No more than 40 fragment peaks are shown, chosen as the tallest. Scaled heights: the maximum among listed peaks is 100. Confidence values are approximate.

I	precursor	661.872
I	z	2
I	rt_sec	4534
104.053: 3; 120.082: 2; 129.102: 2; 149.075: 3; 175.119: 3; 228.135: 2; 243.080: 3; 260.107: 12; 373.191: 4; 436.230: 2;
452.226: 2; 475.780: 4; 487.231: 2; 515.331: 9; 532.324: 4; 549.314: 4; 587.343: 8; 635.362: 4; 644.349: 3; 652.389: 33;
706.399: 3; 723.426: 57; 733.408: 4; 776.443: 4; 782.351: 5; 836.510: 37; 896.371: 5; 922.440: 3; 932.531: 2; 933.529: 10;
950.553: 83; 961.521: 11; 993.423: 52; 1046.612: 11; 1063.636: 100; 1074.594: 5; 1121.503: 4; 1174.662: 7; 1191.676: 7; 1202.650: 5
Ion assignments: y1 +R (175.119), y4 +NIL (515.331), y5 +H (652.389), y6 +A (723.426), y7 +L (836.510), y8 +N (950.553), y8²⁺ (475.780), y9 +L (1063.636), y9²⁺ (532.324), b2 +MQ (260.107), b3 +L (373.191), b4 +N (487.231), y5-NH3 (635.362), y6-NH3 (706.399), y8-NH3 (933.529), y9-NH3 (1046.612), y10-NH3 (1174.662), b2-NH3 (243.080), internal LN (228.135), internal NLAH (436.230), Imm-M (104.053)
Interpretation: MQLNLAHNILR
Posterior probability: 0.99
Other contenders: -
Modifications: none
Chemical formula: C57H99N19O15S
Monoisotopic mass: 1321.7289 Da
Intensity explained: 75%
Source protein: Prolargin (Prelp, Q9JK53)
Protein positions: 220-230
Precursor neutral mass: 1321.729 Da
Specificity: one end was not made by the enzyme
Order not shown by the fragments: M1-Q2, N8-L10

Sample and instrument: Sample source (organism): Mus musculus. Recorded for this sample: strain: CBB6F1; material: mandible (dentary); genotype: wild type; treatment: post-mortem at 21 °C; time: 24 h post-mortem. The proteins had been digested by trypsin. The data come from Q Exactive.